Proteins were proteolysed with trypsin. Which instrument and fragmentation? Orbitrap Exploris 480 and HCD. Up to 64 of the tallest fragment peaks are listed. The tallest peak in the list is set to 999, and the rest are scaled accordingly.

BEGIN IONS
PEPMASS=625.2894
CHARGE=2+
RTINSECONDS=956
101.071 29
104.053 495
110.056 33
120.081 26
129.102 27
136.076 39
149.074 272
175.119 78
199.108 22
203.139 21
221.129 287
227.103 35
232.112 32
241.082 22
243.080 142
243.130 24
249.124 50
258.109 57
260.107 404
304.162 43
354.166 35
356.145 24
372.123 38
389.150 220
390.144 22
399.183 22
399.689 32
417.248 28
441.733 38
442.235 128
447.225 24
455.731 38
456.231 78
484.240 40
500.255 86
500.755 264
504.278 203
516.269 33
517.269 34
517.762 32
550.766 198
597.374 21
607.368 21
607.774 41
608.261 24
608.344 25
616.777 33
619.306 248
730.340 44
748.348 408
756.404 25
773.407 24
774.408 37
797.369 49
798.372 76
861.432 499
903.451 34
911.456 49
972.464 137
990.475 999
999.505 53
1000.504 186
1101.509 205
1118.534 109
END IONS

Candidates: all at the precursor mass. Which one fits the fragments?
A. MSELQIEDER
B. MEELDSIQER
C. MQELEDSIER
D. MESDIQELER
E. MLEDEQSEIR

The answer is C. How many b and y ions does each candidate match? 3 for A, 3 for B, 11 for C, 4 for D and 4 for E.

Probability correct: 99%
Peak labels:
175.12	y1 +R
304.16	y2 +E
417.25	y3 +I
504.28	y4 +S
619.31	y5 +D
748.35	y6 +E
861.43	y7 +L
990.48	y8 +E
1118.53	y9 +Q
260.11	b2 +MQ
389.15	b3 +E
730.34	y6-18
972.46	y8-18
1101.51	y9-17
550.77	y9-18^2
243.08	b2-17
372.12	b3-17
232.11	a2
616.78	prec-17^2
258.11	internal-QE
101.07	Imm-Q
104.05	Imm-M